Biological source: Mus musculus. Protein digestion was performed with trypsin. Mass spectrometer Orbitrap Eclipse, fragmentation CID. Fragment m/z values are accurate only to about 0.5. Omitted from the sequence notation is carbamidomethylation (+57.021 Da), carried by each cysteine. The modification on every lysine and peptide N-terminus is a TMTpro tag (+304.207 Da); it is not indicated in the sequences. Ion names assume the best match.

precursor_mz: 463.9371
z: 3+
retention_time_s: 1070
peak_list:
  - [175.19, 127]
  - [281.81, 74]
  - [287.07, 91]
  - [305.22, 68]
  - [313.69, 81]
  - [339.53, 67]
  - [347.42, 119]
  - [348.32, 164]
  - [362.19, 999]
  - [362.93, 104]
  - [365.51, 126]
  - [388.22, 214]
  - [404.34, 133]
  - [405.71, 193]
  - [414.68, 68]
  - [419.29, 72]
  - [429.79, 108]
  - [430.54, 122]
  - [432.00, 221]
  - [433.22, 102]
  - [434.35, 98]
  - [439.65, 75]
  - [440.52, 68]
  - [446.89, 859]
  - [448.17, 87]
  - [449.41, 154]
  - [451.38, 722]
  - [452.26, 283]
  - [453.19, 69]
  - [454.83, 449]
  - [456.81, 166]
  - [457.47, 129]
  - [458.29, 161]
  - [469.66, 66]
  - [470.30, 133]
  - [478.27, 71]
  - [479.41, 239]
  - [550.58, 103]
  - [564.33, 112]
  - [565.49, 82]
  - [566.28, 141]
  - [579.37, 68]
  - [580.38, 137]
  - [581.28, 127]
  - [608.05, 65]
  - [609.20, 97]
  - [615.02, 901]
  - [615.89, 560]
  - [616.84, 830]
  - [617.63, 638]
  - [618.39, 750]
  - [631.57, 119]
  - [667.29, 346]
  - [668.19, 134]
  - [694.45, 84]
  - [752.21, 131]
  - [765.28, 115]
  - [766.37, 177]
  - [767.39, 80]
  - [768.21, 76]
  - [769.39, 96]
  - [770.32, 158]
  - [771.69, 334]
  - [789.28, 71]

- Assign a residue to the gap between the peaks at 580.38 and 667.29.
  Here the gap is 86.91, a match for serine (S) with its residue mass of 87.03.

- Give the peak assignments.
  y1 +K 451.38
y3 +GA 579.37
y6++ +SGS 405.71
y7++ +F 479.41
b3 +GAF 580.38
b4 +S 667.29
b5++ +G 362.93
b1 or y5++ 362.19
b8++ or y7-H2O++ 470.30
y1 iso1 452.26
b4 iso1 668.19

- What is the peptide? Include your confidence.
  GAFSGSGAK
Match probability: 99%

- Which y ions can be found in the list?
  y1, y3, y6 and y7.